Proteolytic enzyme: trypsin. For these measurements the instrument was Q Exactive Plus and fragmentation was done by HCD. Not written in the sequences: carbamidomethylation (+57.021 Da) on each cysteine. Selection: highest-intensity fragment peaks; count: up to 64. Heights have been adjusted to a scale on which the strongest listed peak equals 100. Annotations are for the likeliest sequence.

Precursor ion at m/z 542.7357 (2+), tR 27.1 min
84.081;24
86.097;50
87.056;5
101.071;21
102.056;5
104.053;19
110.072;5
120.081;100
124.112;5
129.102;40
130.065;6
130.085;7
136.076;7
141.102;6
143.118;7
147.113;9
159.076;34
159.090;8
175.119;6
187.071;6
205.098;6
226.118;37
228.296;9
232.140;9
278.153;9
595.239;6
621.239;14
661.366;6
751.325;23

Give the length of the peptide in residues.
The peptide has 10 residues.

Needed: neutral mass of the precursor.
(m/z − 1.00728) × 2 = 1083.457 Da.

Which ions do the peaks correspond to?
120.08 imm F, 129.10 y1-H2O, 159.08 a2, 84.08 imm K-NH3, 751.33 y7, 104.05 imm M, 147.11 y1, 278.15 y2, 130.09 y1-NH3, 205.10 internal-FG, 187.07 b2, 595.24 y5

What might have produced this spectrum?
DAFGVDSDMK (high)

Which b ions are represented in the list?
b2.